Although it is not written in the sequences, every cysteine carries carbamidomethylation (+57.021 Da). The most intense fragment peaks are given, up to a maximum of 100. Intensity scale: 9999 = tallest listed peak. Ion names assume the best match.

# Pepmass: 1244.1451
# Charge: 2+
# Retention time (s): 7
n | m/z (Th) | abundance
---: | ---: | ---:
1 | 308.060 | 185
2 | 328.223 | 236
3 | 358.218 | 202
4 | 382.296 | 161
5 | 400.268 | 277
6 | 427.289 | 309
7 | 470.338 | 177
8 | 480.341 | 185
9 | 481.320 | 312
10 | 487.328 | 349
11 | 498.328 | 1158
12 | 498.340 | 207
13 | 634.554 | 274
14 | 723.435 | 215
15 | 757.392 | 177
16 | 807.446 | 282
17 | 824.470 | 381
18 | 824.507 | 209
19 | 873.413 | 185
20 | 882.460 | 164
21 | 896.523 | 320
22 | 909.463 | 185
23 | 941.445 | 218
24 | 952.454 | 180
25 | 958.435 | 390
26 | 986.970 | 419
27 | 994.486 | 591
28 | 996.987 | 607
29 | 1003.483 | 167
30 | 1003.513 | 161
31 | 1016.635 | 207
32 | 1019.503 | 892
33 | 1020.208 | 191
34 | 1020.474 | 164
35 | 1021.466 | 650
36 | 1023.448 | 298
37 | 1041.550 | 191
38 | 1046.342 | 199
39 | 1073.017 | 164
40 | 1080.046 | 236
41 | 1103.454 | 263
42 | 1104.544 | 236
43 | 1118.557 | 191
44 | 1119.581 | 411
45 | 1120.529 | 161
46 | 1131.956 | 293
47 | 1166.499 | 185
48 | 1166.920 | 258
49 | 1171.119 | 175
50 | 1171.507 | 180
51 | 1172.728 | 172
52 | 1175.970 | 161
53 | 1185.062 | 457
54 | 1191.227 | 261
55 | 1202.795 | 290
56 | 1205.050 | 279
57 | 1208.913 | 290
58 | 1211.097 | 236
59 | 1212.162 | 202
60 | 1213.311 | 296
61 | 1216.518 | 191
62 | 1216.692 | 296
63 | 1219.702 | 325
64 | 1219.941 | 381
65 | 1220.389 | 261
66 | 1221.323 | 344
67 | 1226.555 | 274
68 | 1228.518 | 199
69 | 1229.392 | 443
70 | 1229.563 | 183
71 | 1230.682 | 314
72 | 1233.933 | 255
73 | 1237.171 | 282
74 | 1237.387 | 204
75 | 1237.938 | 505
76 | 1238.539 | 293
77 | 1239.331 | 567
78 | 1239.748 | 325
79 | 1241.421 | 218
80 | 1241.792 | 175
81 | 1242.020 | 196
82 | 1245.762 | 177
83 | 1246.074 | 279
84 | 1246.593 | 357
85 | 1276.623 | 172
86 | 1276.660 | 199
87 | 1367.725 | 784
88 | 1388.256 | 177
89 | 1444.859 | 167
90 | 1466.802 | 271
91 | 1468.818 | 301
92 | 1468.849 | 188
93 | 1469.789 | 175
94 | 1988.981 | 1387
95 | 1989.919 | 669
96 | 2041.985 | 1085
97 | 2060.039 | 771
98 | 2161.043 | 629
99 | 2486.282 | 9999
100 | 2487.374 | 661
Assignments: none made
Top candidate: no confident match

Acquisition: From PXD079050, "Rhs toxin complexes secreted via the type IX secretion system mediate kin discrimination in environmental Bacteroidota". Sample origin: Chryseobacterium nematophagum. Peptides were produced with trypsin as the protease. Acquired on timsTOF HT.